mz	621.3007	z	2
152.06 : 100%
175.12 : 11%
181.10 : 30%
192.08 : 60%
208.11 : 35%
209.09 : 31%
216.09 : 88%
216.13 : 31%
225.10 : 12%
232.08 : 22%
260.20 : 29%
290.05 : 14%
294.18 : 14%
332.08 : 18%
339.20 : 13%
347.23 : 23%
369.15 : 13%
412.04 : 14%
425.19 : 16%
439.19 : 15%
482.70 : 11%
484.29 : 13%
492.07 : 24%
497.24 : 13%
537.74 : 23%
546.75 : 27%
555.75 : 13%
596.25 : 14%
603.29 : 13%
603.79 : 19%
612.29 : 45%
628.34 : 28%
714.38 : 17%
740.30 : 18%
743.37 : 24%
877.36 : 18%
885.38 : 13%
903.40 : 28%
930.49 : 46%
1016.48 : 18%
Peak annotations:
  208.11 b2-H2O
  209.09 b2-NH3
  216.13 SK internal
  225.10 SH internal
  260.20 y2
  339.20 b3
  347.23 y3
  369.15 GSHS internal
  439.19 b8-H2O 2+
  482.70 b9-H2O 2+
  484.29 y4
  546.75 b10-H2O 2+
  555.75 b10 2+
  596.25 b5-H2O
  612.29 precursor-H2O 2+
  628.34 y6
  740.30 b7-H2O
  743.37 y7
  877.36 b8-H2O
  885.38 y8-H2O
  903.40 y8
  1016.48 y9
Potential peptides:
* QPLC(cam)DGSHSKL, very high
Precursor error: -0.1 ppm
Explained intensity: 47%
Cleavages seen: 8 of 10

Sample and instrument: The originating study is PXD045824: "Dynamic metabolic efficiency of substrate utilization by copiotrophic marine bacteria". Organisms in this study: Alteromonas macleodii and Ruegeria pomeroyi DSS-3. Recorded for this sample: strain: DSS-3; material: cells; medium: glucose + acetate. The peptides result from digestion with trypsin. Note that the instrument was Orbitrap Fusion.